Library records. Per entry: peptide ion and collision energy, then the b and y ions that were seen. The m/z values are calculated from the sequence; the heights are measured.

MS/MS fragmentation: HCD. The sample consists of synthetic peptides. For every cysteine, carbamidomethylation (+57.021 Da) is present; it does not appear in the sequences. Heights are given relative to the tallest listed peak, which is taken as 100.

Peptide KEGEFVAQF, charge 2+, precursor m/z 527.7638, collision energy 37
> 166.086|100 = y1
> 258.145|11 = b2
> 294.145|10 = y2
> 315.166|4 = b3
> 345.676|2 = b6^2
> 365.182|2 = y3
> 444.209|22 = b4
> 591.277|80 = b5
> 690.346|74 = b6
> 761.383|29 = b7
> 889.441|6 = b8

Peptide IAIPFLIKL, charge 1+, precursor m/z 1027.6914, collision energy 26
> 185.128|2 = b2
> 260.197|6 = y2
> 298.213|4 = b3
> 373.281|5 = y3
> 395.265|2 = b4
> 486.365|7 = y4
> 542.334|38 = b5
> 655.418|100 = b6
> 730.486|90 = y6
> 768.502|45 = b7
> 843.570|10 = y7
> 896.597|9 = b8
> 914.607|6 = y8

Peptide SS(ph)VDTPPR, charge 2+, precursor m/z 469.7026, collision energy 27
> 175.119|9 = y1
> 255.038|8 = b2
> 272.172|6 = y2
> 369.224|72 = y3
> 470.272|83 = y4
> 585.299|100 = y5
> 684.367|11 = y6

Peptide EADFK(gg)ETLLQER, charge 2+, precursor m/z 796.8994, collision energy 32
> 175.119|11 = y1
> 201.087|2 = b2
> 304.162|11 = y2
> 316.114|11 = b3
> 432.220|24 = y3
> 463.182|2 = b4
> 545.304|30 = y4
> 565.812|9 = y8^2
> 639.346|8 = y9^2
> 658.388|22 = y5
> 696.859|2 = y10^2
> 705.320|3 = b5
> 732.378|1 = y11^2
> 759.436|56 = y6
> 834.363|1 = b6
> 888.479|100 = y7
> 935.411|1 = b7
> 1130.616|30 = y8
> 1277.685|7 = y9
> 1392.712|6 = y10

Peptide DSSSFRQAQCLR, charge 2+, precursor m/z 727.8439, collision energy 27
> 175.119|9 = y1
> 288.203|1 = y2
> 448.234|3 = y3
> 576.292|2 = y4
> 584.246|1 = b10^2
> 626.814|1 = y10^2
> 647.329|3 = y5
> 670.330|100 = y11^2
> 680.300|2 = b6
> 775.388|6 = y6
> 808.358|1 = b7
> 879.396|2 = b8
> 1007.454|3 = b9
> 1167.485|3 = b10
> 1280.569|5 = b11

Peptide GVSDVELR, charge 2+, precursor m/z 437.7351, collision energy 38
> 157.097|28 = b2
> 175.119|35 = y1
> 244.129|10 = b3
> 288.203|67 = y2
> 417.246|23 = y3
> 516.314|76 = y4
> 631.341|21 = y5
> 700.351|4 = b7
> 718.373|100 = y6

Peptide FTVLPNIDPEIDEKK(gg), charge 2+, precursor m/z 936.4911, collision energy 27
> 249.123|9 = b2
> 261.156|5 = y1
> 348.192|26 = b3
> 389.251|5 = y2
> 461.276|12 = b4
> 518.293|7 = y3
> 633.320|9 = y4
> 672.372|3 = b6
> 706.357|60 = y11^2
> 746.404|4 = y5
> 762.899|22 = y12^2
> 785.456|4 = b7
> 812.433|2 = y13^2
> 900.483|3 = b8
> 972.500|56 = y7
> 1087.527|21 = y8
> 1200.611|6 = y9
> 1314.654|6 = y10
> 1354.689|1 = b12
> 1411.706|100 = y11
> 1524.790|5 = y12

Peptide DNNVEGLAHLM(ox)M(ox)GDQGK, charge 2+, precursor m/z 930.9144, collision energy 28
> 147.113|13 = y1
> 204.134|33 = y2
> 230.077|60 = b2
> 332.193|87 = y3
> 344.120|100 = b3
> 443.188|67 = b4
> 504.241|20 = y5
> 572.231|27 = b5
> 629.253|13 = b6
> 645.302|40 = y12^2
> 651.277|27 = y6
> 709.824|40 = y13^2
> 742.337|27 = b7
> 759.358|33 = y14^2
> 798.312|47 = y7
> 813.374|27 = b8
> 816.379|33 = y15^2
> 873.401|60 = y16^2
> 911.396|47 = y8
> 950.433|47 = b9
> 1048.455|87 = y9
> 1063.517|47 = b10
> 1119.492|73 = y10
> 1210.552|20 = b11
> 1232.576|13 = y11
> 1289.598|60 = y12
> 1418.640|40 = y13
> 1529.636|33 = b14
> 1657.694|13 = b15

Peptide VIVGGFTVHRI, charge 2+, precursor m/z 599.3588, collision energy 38
> 132.102|2 = y1
> 213.160|100 = b2
> 288.203|16 = y2
> 312.228|2 = b3
> 313.193|6 = y5^2
> 369.250|2 = b4
> 386.727|4 = y6^2
> 415.238|6 = y7^2
> 425.262|26 = y3
> 426.271|5 = b5
> 443.748|15 = y8^2
> 493.283|7 = y9^2
> 524.330|16 = y4
> 625.378|26 = y5
> 772.446|8 = y6
> 829.468|18 = y7
> 886.489|86 = y8
> 985.558|82 = y9
> 1098.642|3 = y10

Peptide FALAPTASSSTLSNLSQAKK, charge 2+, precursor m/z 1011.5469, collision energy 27
> 219.113|13 = b2
> 275.208|4 = y2
> 332.197|43 = b3
> 346.245|4 = y3
> 403.234|25 = b4
> 561.336|6 = y5
> 601.334|4 = b6
> 672.372|6 = b7
> 711.383|2 = y14^2
> 788.462|4 = y7
> 810.434|100 = y16^2
> 845.952|32 = y17^2
> 875.495|9 = y8
> 902.494|13 = y18^2
> 938.013|2 = y19^2
> 988.579|4 = y9
> 1089.626|4 = y10
> 1176.658|6 = y11
> 1263.690|9 = y12
> 1350.722|15 = y13
> 1421.759|4 = y14
> 1522.807|4 = y15
> 1619.860|45 = y16
> 1690.897|4 = y17

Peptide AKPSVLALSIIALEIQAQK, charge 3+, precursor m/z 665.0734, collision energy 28
> 147.113|19 = y1
> 200.139|17 = b2
> 242.150|8 = b5^2
> 346.208|25 = y3
> 415.243|11 = y7^2
> 474.267|17 = y4
> 490.811|11 = b10^2
> 507.303|8 = y9^2
> 547.353|17 = b11^2
> 587.351|47 = y5
> 716.394|81 = y6
> 829.478|75 = y7
> 867.530|38 = b9
> 897.540|9 = y17^2
> 900.515|100 = y8
> 980.614|43 = b10
> 1013.599|36 = y9
> 1093.698|13 = b11
> 1164.735|21 = b12

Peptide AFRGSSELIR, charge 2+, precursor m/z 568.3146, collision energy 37
> 175.119|87 = y1
> 219.113|13 = b2
> 288.203|9 = y2
> 368.175|4 = b7^2
> 375.214|13 = b3
> 401.287|26 = y3
> 459.262|9 = y8^2
> 606.299|4 = b6
> 617.362|13 = y5
> 704.394|17 = y6
> 735.342|100 = b7
> 761.415|91 = y7
> 848.426|61 = b8
> 961.510|17 = b9